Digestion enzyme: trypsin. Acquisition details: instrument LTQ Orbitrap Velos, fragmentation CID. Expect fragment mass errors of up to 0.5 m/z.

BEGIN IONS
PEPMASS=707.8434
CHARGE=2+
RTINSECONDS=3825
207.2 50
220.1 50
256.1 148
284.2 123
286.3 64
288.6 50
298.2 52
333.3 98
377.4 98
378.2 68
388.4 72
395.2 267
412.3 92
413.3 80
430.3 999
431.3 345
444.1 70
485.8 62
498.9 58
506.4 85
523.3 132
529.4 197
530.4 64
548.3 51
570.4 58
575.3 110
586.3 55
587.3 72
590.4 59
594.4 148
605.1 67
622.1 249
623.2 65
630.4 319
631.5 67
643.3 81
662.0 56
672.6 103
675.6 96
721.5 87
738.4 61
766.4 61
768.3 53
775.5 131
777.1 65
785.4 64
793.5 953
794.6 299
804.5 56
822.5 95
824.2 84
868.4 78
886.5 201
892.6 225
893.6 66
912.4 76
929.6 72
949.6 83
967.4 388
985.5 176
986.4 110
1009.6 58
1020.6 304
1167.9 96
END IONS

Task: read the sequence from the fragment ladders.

The 2+ precursor at m/z 707.8434 corresponds to a neutral mass of 1413.672 Da.

Beginning at water plus a proton (19.018), read the y ions from the C-terminus:
y2 333.3: +314.3 = a gap that fits K/Q + W (order open)
y3 430.3: +97.0 = P
y4 529.4: +99.1 = V
y5 630.4: +101.0 = T
y6 793.5: +163.1 = Y
y7 892.6: +99.1 = V
y8 1020.6: +128.0 = K/Q
y9 1167.9: +147.3 = F
From the final y ion to the whole peptide (MH+): 246.8 = a gap that fits C(+57.02) + S (order open)

The b series is read from the N-terminus and starts from a proton (1.007):
b ion 395.2: +394.2 = a stretch of undetermined residues
b ion 523.3: +128.1 = K/Q
b ion 785.4: +262.1 = a gap that fits D + F, or D + M(+15.99), or M + M, or V + Y (order open)
b ion 886.5: +101.1 = T
b ion 985.5: +99.0 = V
The last b ion falls 411.2 short of MH+ minus water, which corresponds to a stretch of undetermined residues

Combined: {246.8}F(K/Q)VYTVP{314.3}. These steps give only the mass of each gap.

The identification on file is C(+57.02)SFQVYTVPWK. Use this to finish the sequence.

C(+57.02)S accounts for the 246.8 gap (calc. 247.063).
WK accounts for the 314.3 gap (calc. 314.174).
The whole peptide comes to 1413.675 Da, against 1413.672 measured.

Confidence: 99%
Peak identities: a2 220.1, y2 333.3, b3-18 377.4, b3 395.2, y3-18 412.3, y3 430.3, y3+i 431.3, b4-17 506.4, b4 523.3, y4 529.4, y4+i 530.4, a5 594.4, y5 630.4, y5+i 631.5, b6-17 768.3, y6-18 775.5, b6 785.4, y6 793.5, y6+i 794.6, b7-18 868.4, b7 886.5, y7 892.6, y7+i 893.6, b8-18 967.4, b8 985.5, b8+i 986.4, y8 1020.6, y9 1167.9